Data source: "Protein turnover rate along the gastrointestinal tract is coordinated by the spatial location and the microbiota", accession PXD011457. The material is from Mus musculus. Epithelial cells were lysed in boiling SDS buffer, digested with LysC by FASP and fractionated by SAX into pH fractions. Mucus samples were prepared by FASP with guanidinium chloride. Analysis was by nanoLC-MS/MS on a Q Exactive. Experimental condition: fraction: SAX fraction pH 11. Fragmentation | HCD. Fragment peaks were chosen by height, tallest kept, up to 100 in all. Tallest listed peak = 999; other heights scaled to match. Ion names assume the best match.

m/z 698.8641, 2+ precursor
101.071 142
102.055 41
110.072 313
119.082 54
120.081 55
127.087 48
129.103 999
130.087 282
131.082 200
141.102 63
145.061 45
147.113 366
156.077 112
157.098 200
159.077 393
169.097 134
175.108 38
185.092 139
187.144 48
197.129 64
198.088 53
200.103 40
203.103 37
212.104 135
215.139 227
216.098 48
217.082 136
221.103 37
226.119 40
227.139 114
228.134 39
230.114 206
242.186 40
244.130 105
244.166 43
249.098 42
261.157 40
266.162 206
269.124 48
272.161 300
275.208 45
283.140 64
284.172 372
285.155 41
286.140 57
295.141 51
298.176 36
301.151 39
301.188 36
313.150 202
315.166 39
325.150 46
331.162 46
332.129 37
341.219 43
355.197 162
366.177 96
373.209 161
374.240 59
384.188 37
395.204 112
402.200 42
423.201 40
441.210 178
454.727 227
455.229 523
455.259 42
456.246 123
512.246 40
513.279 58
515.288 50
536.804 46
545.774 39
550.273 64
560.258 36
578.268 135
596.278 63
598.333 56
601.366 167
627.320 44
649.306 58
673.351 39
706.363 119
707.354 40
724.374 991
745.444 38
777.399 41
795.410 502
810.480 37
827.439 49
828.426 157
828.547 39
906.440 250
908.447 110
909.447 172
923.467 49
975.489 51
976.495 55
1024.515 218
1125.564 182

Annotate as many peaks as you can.
129.103 -> y1-H2O+ | 724.374 -> y6+ | 795.410 -> y7+ | 159.077 -> b2+ | 284.172 -> y2+ | 147.113 -> y1+ | 110.072 -> imm H | 272.161 -> b3+ | 130.087 -> y1-NH3+ | 906.440 -> y8-NH3+ | 215.139 -> IT internal | 1024.515 -> y9+ | 266.162 -> y2-H2O+ | 230.114 -> TQ internal | 313.150 -> PNT internal | 131.082 -> a2+ | 1125.564 -> y10+ | 441.210 -> PNTQ internal | 355.197 -> b4-H2O+ | 373.209 -> b4+ | 101.071 -> imm Q | 185.092 -> TT-H2O internal | 212.104 -> PN internal | 578.268 -> PNTQH internal | 169.097 -> AP internal | 456.246 -> b5-H2O+ | 706.363 -> y6-H2O+ | 395.204 -> y3-NH3+ | 197.129 -> IT-H2O internal | 283.140 -> APN internal | 141.102 -> AP-CO internal | 513.279 -> y4+ | 198.088 -> NT-H2O internal | 295.141 -> PNT-H2O internal | 923.467 -> y8+ | 216.098 -> NT internal | 187.144 -> IT-CO internal | 331.162 -> TTQ internal | 627.320 -> y5+ | 244.166 -> a3+ | 402.200 -> TTQA internal | 777.399 -> y7-H2O+ | 200.103 -> QA internal | 707.354 -> y6-NH3+ | 673.351 -> b7+ | 301.151 -> TQA internal | 175.108 -> TT-CO internal | 384.188 -> APNT internal | 203.103 -> TT internal

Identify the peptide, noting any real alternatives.
  SAITTQAPNTQHK | 99%

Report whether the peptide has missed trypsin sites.
There are none.

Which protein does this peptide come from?
CRS1C-3 (Defa39, Q9D848), residues 102 to 114.

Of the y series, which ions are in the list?
y1, y2, y4, y5, y6, y7, y8, y9 and y10.